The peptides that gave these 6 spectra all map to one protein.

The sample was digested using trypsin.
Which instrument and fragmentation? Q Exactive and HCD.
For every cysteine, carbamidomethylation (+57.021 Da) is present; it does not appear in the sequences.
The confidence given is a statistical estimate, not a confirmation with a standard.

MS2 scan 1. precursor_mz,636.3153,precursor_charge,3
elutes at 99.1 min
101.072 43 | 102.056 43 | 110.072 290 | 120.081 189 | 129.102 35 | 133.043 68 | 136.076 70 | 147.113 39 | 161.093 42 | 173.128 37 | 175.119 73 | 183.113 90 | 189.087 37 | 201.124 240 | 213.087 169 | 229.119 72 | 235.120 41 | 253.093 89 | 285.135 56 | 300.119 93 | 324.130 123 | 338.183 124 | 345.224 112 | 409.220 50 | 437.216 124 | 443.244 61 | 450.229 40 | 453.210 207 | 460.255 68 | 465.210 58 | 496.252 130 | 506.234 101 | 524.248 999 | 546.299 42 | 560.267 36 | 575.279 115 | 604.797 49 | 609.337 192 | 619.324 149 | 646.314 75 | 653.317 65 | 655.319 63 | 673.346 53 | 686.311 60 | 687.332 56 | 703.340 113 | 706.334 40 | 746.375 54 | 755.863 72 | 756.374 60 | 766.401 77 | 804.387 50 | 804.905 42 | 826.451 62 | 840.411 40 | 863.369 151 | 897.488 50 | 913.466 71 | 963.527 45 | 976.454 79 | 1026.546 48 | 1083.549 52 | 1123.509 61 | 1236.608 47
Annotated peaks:
y1 +R 175.119
y3 +LG 345.224
y4 +D 460.255
y5 +D 575.279
y6 +Q 703.340
y7 +C 863.369
y8 +L 976.454
y9 +F 1123.509
y10 +L 1236.608
y11++ +H 687.332
y12++ +H 755.863
y13++ +P 804.387
b2 +EV 229.119
y6-NH3 686.311
b6-H2O 653.317
b7-H2O 766.401
b8-H2O 913.466
b9-H2O 1026.546
a1 102.056
a2 201.124
immonium Q 101.072
immonium H 110.072
immonium F 120.081
immonium C(cam) 133.043
Candidate sequences: {"EVAPHHLFLCQDDLGR": "99%"}

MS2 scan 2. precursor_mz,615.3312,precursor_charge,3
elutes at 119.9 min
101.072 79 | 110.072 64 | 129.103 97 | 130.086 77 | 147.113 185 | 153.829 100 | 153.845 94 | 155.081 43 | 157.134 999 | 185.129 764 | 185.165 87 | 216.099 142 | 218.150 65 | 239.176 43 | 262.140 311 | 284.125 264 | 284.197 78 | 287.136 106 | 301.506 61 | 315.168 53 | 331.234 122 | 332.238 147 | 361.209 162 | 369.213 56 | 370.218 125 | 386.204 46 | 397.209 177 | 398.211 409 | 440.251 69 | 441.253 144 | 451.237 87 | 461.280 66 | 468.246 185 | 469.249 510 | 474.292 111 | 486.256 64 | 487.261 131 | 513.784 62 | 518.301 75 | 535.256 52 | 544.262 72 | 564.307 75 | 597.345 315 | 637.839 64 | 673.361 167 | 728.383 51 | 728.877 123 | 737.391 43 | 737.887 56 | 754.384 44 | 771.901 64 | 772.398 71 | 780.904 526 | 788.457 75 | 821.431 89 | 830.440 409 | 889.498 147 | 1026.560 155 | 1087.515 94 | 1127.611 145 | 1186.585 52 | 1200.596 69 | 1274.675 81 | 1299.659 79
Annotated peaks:
y1 +K 147.113
y2 +D 262.140
y3 +V 361.209
y4 +L 474.292
y7 +SQV 788.457
y8 +T 889.498
y9 +H 1026.560
y9++ 513.784
y10 +T 1127.611
y10++ 564.307
y11 +F 1274.675
y11++ 637.839
y12++ +A 673.361
y13++ +Q 737.391
y14++ +S 780.904
y15++ +V 830.440
b2 +AL 185.129
b3 +V 284.197
y1-H2O 129.103
y1-NH3 130.086
y13-H2O++ 728.383
y13-NH3++ 728.877
y14-H2O++ 771.901
y14-NH3++ 772.398
y15-H2O++ 821.431
b9-H2O++ 469.249
a2 157.134
internal SQ 216.099
internal SQA 287.136
internal VSQ 315.168
internal VSQA 386.204
immonium Q 101.072
immonium H 110.072
y13++ M+1 737.887
Candidate sequences: {"ALVSQAFTHTSQVLVDK": "90%"}

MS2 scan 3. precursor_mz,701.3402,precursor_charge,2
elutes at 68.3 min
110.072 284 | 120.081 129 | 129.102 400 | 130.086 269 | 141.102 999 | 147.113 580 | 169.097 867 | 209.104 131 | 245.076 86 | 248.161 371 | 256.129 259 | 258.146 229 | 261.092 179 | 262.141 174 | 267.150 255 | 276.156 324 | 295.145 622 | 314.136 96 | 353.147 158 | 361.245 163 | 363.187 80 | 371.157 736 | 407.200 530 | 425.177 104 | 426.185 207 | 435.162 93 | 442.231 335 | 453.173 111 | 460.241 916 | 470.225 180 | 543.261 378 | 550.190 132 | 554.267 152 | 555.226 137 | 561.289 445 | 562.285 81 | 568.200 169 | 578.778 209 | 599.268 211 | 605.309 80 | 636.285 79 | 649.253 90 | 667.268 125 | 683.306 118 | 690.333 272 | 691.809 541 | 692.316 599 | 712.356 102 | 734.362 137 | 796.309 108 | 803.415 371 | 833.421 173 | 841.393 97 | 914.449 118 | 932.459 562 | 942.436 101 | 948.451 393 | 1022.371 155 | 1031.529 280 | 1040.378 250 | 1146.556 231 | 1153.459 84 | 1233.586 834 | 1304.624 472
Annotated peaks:
y1 +K 147.113
y2 +D 262.141
y3 +T 363.187
y4 +P 460.241
y5 +T 561.289
y6 +E 690.333
y7 +L 803.415
y8 +E 932.459
y9 +V 1031.529
y10 +D 1146.556
y11 +S 1233.586
y12 +A 1304.624
b2 +PA 169.097
b3 +S 256.129
b4 +D 371.157
b5 +V 470.225
b6 +E 599.268
b7 +L 712.356
b8 +E 841.393
b9 +T 942.436
y1-H2O 129.102
y1-NH3 130.086
y4-H2O 442.231
y8-H2O 914.449
b4-H2O 353.147
a2 141.102
internal PTD 314.136
Candidate sequences: {"PASDVELETPTDK": "99%"}

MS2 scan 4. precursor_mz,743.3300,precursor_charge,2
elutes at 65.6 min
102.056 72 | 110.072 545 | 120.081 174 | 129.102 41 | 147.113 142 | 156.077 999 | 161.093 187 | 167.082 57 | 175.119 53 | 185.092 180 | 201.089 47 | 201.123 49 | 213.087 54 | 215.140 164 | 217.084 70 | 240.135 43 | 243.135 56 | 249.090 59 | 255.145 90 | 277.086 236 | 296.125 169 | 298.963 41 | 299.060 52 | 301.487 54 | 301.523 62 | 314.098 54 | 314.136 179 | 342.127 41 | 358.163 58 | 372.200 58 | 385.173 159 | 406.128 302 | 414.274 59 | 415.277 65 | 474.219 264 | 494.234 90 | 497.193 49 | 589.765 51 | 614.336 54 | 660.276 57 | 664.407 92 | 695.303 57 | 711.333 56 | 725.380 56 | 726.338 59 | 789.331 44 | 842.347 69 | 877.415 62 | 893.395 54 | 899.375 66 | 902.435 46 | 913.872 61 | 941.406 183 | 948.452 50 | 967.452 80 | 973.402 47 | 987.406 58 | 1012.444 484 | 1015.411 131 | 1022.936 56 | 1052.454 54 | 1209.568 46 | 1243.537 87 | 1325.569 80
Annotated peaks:
y2 +AA 161.093
y5 +PSE 474.219
y10 967.452
y12 +EI 1209.568
b2 +M[+15.9949]E 277.086
b3 +E 406.128
b7 842.347
b8 +V 941.406
b9 +A 1012.444
b12 +PSE 1325.569
b2-CH4SO 213.087
b9-CH4SO 948.452
b11-H2O++ 589.765
a2 249.090
parent-CH4SO++ 711.333
internal PSE-H2O 296.125
internal PSE 314.136
internal APSE 385.173
immonium E 102.056
immonium H 110.072
Candidate sequences: {"M[+15.9949]EEIGEHVAPSEAA": "99%"}

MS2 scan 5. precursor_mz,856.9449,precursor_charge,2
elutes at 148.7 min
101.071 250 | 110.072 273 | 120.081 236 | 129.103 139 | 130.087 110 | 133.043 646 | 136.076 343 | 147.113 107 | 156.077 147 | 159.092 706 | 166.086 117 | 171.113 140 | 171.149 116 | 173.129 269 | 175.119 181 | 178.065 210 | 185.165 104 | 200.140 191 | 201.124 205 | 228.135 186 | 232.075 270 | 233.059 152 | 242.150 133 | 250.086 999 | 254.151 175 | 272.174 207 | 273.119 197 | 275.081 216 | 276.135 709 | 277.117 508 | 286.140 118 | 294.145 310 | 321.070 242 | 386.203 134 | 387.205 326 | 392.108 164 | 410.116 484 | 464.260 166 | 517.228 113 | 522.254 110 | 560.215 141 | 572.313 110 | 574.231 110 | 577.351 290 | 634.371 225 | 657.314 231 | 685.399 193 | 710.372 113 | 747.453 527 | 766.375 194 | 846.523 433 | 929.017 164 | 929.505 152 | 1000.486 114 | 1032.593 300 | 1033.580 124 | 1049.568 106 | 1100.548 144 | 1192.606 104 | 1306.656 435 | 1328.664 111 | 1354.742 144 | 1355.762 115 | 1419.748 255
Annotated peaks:
y1 +F 166.086
y2 +Q 294.145
b4 464.260
b5 +L 577.351
b6 +G 634.371
b7 +I 747.453
b8 +V 846.523
b10 +GE 1032.593
b11 +C 1192.606
b12 +N 1306.656
b13 +I 1419.748
b13++ 710.372
y2-H2O 276.135
y2-NH3 277.117
a2 171.149
internal VGE 286.140
immonium Q 101.071
immonium H 110.072
immonium F 120.081
immonium C(cam) 133.043
Candidate sequences: {"VVQHLGIVGECNIQF": "99%"}

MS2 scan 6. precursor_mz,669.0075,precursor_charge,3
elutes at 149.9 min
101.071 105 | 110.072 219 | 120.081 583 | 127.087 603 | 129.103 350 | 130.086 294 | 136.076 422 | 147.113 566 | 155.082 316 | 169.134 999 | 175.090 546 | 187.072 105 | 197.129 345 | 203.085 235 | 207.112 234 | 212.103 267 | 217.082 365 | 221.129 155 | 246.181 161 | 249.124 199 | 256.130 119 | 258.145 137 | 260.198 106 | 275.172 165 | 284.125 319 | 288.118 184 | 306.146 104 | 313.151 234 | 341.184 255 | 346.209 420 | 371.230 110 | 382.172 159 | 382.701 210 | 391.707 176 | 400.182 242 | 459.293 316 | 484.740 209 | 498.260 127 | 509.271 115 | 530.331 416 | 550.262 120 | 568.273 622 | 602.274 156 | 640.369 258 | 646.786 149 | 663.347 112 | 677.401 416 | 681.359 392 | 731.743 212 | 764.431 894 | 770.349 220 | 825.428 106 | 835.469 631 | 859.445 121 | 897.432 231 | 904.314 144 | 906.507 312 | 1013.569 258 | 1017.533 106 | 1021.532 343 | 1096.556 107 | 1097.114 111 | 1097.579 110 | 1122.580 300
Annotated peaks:
y1 +K 147.113
y2 +Q 275.172
y3 +A 346.209
y4 +L 459.293
y5 +A 530.331
y6 +F 677.401
y7 +S 764.431
y8 +A 835.469
y9 +A 906.507
y10 +D 1021.532
y11 +T 1122.580
b2 +AM 203.085
b8 770.349
y1-H2O 129.103
y1-NH3 130.086
y2-NH3 258.145
a2 175.090
internal SPA 256.130
internal TDA 288.118
internal ASF 306.146
internal PNT 313.151
internal PNTS 400.182
internal PAITD 498.260
internal PNTSPA 568.273
immonium Q 101.071
immonium F 120.081
Candidate sequences: {"AMPNTSPAITDAASFALAQK": "99%"}

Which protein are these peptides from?
Multifunctional protein CAD (CAD, A0A8V0Y085, Gallus gallus).